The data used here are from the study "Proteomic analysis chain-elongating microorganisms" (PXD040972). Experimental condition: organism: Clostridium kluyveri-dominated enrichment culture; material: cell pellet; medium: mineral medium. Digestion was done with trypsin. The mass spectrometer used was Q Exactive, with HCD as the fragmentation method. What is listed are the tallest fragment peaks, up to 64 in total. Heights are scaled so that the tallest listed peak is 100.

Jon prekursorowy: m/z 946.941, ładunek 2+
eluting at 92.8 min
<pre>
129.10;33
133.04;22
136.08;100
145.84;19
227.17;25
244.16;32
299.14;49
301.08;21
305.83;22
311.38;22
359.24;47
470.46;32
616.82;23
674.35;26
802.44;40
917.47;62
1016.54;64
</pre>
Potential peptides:
1) YYGGC[Carbamidomethyl]YIVDKAEDLAR - probable
Modifications: carbamidomethylation on C5
Chemical formula: C84H125N21O27S
Theoretical neutral mass: 1891.8774 Da
Intensity explained: 64%
Bonds covered: 5 of 15
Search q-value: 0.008
Residues the ladder does not order: Y1-I7, A11-D13, L14-R16
Marked peaks:
<pre>
129.10;33 (?)
133.04;22 (imm(C(cam)))
136.08;100 (imm(Y))
145.84;19 (?)
227.17;25 (?)
244.16;32 (?)
299.14;49 (a2)
301.08;21 (?)
305.83;22 (?)
311.38;22 (?)
359.24;47 (y3)
470.46;32 (?)
616.82;23 (?)
674.35;26 (y6)
802.44;40 (y7)
917.47;62 (y8)
1016.54;64 (y9)
</pre>